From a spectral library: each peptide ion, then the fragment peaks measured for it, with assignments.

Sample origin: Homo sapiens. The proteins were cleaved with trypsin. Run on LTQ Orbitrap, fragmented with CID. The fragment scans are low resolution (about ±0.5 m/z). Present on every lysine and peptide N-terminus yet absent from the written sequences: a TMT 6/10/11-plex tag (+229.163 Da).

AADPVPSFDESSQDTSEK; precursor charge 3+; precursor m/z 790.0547
372.14(3%) "b2"
375.15(1%)
376.25(26%) "y1"
377.15(3%) "y1 M+1"
447.14(1%)
459.73(2%)
469.09(1%)
487.22(9%) "b3"
488.11(1%) "b3 M+1"
494.30(1%)
498.75(2%)
505.31(21%) "y2"
506.35(3%) "y2 M+1"
512.25(2%)
537.81(2%)
546.77(3%)
547.82(1%)
555.96(2%)
574.21(3%)
576.16(6%)
577.10(1%)
592.36(17%) "y3"
593.47(2%) "y3 M+1"
620.26(2%)
629.73(2%)
645.20(1%)
663.14(2%)
664.64(1%)
673.41(6%) "b11²⁺"
675.47(2%)
682.49(5%)
683.50(100%) "b5"
693.32(10%) "y4"
694.27(3%) "y4 M+1"
698.97(2%)
707.94(7%)
714.29(1%)
716.96(2%) "b12²⁺"
732.42(2%)
750.95(1%)
763.16(2%)
769.36(3%)
772.35(15%) "b13-H2O²⁺ or b13-NH3²⁺"
778.20(35%)
781.14(1%)
807.34(1%)
808.53(22%) "y5"
825.49(4%)
829.30(2%)
834.72(14%) "y13-H2O²⁺ or y13-NH3²⁺"
838.37(4%) "b14²⁺"
843.27(16%) "y13²⁺"
843.92(17%)
860.20(2%)
861.21(1%)
867.38(3%) "b7"
878.25(7%)
879.25(2%)
879.98(3%)
880.91(1%)
889.02(48%) "b15²⁺"
910.22(1%)
914.34(2%)
915.14(2%)
918.44(2%) "y6-H2O"
923.24(14%)
923.93(13%)
932.64(5%)
936.49(6%) "y6"
979.03(5%)
988.15(19%) "b17-H2O²⁺"
990.53(1%)
993.35(7%)
994.32(3%)
997.13(10%) "b17²⁺"
1005.40(2%)
1006.50(1%)
1014.41(6%)
1015.34(4%)
1023.60(5%) "y7"
1074.48(2%)
1076.29(1%)
1092.40(1%)
1094.33(3%)
1110.46(3%) "y8"
1129.47(3%) "b9"
1163.40(2%)
1164.35(1%)
1181.43(2%)
1258.61(6%) "b10"
1259.66(3%) "b10 M+1"
1274.46(1%)
1292.38(6%)
1293.56(3%)
1310.43(4%)
1311.41(3%)
1345.61(3%) "b11"
1346.58(1%) "b11 M+1"
1354.59(2%) "y10"
1432.63(2%) "b12"
Conf.: high